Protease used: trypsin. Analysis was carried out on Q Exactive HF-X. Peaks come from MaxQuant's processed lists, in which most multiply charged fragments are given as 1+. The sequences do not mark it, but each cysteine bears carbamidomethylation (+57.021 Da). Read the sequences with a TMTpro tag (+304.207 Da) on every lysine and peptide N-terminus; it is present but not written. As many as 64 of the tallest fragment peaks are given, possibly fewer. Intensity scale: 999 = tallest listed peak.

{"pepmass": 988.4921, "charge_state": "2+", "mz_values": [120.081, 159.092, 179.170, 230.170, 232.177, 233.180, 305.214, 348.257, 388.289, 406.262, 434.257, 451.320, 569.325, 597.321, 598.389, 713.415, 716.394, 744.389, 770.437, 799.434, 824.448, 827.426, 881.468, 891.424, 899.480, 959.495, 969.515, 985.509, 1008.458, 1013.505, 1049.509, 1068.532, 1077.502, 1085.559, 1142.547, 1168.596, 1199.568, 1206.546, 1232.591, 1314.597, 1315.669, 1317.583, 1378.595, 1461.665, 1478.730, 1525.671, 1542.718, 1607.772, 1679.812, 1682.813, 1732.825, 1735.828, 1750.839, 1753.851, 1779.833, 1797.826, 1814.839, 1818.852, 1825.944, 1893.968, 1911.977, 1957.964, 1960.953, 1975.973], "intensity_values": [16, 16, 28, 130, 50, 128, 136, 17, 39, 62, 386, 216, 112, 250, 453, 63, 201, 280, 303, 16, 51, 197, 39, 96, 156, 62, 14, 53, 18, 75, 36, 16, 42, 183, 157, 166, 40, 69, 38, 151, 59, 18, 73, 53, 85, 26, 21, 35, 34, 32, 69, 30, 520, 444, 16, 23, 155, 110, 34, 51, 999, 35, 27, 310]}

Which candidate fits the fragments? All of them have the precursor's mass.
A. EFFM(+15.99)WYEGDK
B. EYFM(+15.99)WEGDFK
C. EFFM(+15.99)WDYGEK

Answer: B

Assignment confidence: 0.99
Annotated peaks: 598.39 = y2, 434.26 = b1, 1975.97 = precursor, 770.44 = y4, 744.39 = b3, 597.32 = b2, 451.32 = y1, 716.39 = a3, 827.43 = b4-CH4SO, 1085.56 = y6, 1168.60 = y7-CH4SO, 1142.55 = b6-CH4SO, 899.48 = y5, 1314.60 = b8-CH4SO, 305.21 = tag ion, 569.33 = a2, 891.42 = b4, 1478.73 = y9-CH4SO, 1013.51 = b5-CH4SO, 1378.60 = b8, 1206.55 = b6, 713.42 = y3, 406.26 = a1, 1315.67 = y8-CH4SO, 1461.67 = b9-CH4SO, 1077.50 = b5, 1199.57 = b7-CH4SO, 881.47 = y5-H2O, 1232.59 = y7, 1049.51 = a5, 1525.67 = b9, 1542.72 = y9, 120.08 = imm(F), 1068.53 = y6-NH3, 159.09 = imm(W)